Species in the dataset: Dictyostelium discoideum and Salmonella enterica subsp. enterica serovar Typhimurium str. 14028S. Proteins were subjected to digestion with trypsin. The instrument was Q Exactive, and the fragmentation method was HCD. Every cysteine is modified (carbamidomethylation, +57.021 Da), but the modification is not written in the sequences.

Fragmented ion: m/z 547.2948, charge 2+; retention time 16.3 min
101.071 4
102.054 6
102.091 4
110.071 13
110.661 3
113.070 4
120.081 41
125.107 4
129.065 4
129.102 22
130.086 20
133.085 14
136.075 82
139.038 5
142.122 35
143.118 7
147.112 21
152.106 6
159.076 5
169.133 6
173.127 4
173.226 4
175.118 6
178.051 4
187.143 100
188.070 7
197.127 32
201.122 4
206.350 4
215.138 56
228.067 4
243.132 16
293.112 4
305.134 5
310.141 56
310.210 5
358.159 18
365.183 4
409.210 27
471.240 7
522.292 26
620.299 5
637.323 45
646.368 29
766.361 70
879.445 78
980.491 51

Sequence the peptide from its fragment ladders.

The neutral mass is 1092.575 Da for the 2+ precursor at m/z 547.2948.

y series (read from the C-terminus; start 19.018, water plus a proton):
y1 147.112: +128.094 = K
y2 310.141: +163.029 = M(+31.99)
y3 409.210: +99.069 = V
y4 522.292: +113.082 = L/I
y5 637.323: +115.031 = D
y6 766.361: +129.038 = E
y7 879.445: +113.084 = L/I
y8 980.491: +101.046 = T
Mass difference, last y ion to MH+: 113.09 = L/I

The matched peptide reads ITIEDLVM(diox)K and has a calculated mass of 1092.574 Da. Note that the steps do not separate L from I.

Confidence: 90%
What each peak is:
mz,ion
102.054,imm(E)
129.102,y1-H2O+
130.086,y1-NH3+
147.112,y1+
187.143,a2+
197.127,b2-H2O+
215.138,b2+
243.132,int. IE
293.112,y2-NH3+
310.141,y2+
310.210,b3-H2O+
358.159,int. IED
409.210,y3+
471.240,int. IEDL
522.292,y4+
620.299,y5-NH3+
637.323,y5+
766.361,y6+
879.445,y7+
980.491,y8+